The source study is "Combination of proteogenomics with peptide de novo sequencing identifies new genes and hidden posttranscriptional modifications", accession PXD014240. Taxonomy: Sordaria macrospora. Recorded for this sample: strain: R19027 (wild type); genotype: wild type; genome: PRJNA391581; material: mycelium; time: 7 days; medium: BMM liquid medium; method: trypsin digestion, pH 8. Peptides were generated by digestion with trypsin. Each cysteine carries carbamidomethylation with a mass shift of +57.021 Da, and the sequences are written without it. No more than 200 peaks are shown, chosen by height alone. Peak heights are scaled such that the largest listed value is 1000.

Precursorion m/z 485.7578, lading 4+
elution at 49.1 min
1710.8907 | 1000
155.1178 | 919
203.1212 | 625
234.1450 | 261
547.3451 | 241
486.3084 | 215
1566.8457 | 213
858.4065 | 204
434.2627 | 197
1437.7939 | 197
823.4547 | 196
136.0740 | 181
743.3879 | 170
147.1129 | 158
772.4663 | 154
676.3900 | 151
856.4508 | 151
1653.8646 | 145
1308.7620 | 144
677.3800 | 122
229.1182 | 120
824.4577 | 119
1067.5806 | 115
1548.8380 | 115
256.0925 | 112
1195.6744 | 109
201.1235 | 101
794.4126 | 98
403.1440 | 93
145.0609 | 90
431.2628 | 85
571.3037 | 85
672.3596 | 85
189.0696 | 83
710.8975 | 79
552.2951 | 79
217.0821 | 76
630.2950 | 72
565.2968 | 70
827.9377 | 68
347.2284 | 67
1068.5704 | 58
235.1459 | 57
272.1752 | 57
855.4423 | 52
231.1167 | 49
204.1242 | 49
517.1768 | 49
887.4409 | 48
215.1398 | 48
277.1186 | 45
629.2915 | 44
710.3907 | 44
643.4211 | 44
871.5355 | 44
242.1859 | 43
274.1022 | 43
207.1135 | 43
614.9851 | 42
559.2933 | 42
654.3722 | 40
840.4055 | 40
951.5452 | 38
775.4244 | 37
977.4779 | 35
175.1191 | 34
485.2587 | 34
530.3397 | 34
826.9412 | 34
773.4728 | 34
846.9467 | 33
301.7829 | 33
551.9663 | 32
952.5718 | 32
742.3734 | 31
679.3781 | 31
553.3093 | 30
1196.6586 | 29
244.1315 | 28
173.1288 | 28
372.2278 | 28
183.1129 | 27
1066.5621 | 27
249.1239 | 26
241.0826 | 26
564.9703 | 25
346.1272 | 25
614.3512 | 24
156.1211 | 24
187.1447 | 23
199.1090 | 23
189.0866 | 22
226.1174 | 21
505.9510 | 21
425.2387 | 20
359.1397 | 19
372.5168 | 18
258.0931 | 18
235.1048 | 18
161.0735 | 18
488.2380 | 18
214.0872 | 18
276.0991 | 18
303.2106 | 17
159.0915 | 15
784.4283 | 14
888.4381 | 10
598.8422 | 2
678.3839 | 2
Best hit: VMGSEELKDKFELSLSK (99%)
Calculated monoisotopic mass: 1938.9972 Da
Bond coverage: 10 of 16
Protein match: Helicase C-terminal domain-containing protein (SMACR_04070, A0A8S8ZMF1)
Protein positions: 690-706
Organism: Sordaria macrospora
Matched peaks: 147.1129 -> y1, 203.1212 -> a2, 204.1242 -> a2 iso1, 231.1167 -> b2, 234.1450 -> y2, 235.1459 -> y2 iso1, 256.0925 -> internal GSE-H2O, 258.0931 -> internal MGS-H2O, 274.1022 -> internal GSE, 276.0991 -> internal MGS, 346.1272 -> internal SEE, 347.2284 -> y3, 403.1440 -> internal GSEE, 434.2627 -> y4, 547.3451 -> y5, 676.3900 -> y6, 710.3907 -> y12-NH3^2, 823.4547 -> y7, 824.4577 -> y7 iso1, 826.9412 -> y14^2, 846.9467 -> y15-NH3^2, 855.4423 -> y15^2, 951.5452 -> y8
Likely co-fragmented peptide: FKDEGMQAYVELVQKR, charge 4, m/z 486.00; its peaks: 175.1191 -> y1, 530.3397 -> y4, 643.4211 -> y5, 772.4663 -> y6, 871.5355 -> y7